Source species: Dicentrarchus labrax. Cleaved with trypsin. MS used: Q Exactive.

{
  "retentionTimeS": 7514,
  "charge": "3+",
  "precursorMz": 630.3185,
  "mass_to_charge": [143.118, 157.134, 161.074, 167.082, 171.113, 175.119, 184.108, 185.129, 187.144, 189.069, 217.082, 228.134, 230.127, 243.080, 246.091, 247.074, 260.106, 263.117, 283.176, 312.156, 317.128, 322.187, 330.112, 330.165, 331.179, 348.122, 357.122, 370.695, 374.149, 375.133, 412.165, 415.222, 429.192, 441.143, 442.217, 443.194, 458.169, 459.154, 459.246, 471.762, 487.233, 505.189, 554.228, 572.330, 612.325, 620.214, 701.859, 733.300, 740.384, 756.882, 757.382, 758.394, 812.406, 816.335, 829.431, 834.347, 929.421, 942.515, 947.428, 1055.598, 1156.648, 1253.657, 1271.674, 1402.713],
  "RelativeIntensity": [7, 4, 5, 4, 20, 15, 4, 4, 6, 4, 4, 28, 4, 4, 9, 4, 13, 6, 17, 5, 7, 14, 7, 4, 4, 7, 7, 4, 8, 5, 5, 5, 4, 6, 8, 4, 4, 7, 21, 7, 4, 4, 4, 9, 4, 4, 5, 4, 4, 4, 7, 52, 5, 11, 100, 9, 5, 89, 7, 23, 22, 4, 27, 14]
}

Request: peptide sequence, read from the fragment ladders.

With m/z 630.3185 and charge 3+, the precursor has a neutral mass of 1887.934 Da.

y series read C-terminus first; origin at water plus a proton (19.018):
y1 175.119: +156.101 = R
y2 322.187: +147.068 = F
y3 459.246: +137.059 = H
y4 572.330: +113.084 = L/I
y(n) 758.394: +186.064 = maybe W, or A + D, or E + G; order not shown
y(n) 829.431: +71.037 = A
y(n) 942.515: +113.084 = L/I
y(n) 1055.598: +113.083 = L/I
y(n) 1156.648: +101.050 = T
y(n) 1271.674: +115.026 = D
y(n) 1402.713: +131.039 = M
Final y -> MH+: 486.23 = an unread stretch

Reading the b ions from the N-terminus, with a proton (1.007) as the start:
b2 171.113: +170.106 = maybe A + V, or G + L/I; order not shown
b3 228.134: +57.021 = G
b5 487.233: +259.099 = maybe C(+57.02) + V, or M + Q; order not shown
b7 733.300: +246.067 = maybe D + M; order not shown
b8 834.347: +101.047 = T
b9 947.428: +113.081 = L/I

Partial sequence: <gap 170.106>G<gap 259.099>MDTLLA<gap 186.064>LHFR. Each L may be isoleucine.

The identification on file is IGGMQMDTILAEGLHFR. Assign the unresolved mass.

The gap of 170.106 is IG, calculated 170.106.
The gap of 259.099 is MQ, calculated 259.099.
The gap of 186.064 is EG, calculated 186.064.
Peptide mass: 1887.934 Da (calculated).

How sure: firm, 99%
Fragment ions: 829.431 y7; 942.515 y8; 758.394 y6; 228.134 b3; 1271.674 y11; 1055.598 y9; 1156.648 y10; 459.246 y3; 171.113 b2; 175.119 y1; 1402.713 y12; 322.187 y2; 260.106 int MQ; 816.335 b8-18; 834.347 b8; 246.091 int GGM; 572.330 y4; 374.149 int GGMQ; 442.217 y3-17; 143.118 a2; 947.428 b9; 348.122 int MDT; 757.382 y13-17(2+); 317.128 int GMQ; 471.762 y8(2+); 330.112 int MDT-18; 312.156 int DTI-18; 161.074 int GM-28; 929.421 b9-18; 701.859 y12(2+); 375.133 int QMD; 812.406 y7-17; 415.222 y7(2+); 247.074 int MD; 189.069 int GM; 185.129 int LA; 756.882 y13-18(2+); 217.082 int DT; 487.233 b5; 1253.657 y11-18; 230.127 y3(2+); 733.300 b7; 157.134 int LA-28; 740.384 y6-18; 612.325 y5-17; 370.695 y6-18(2+); 330.165 int DTI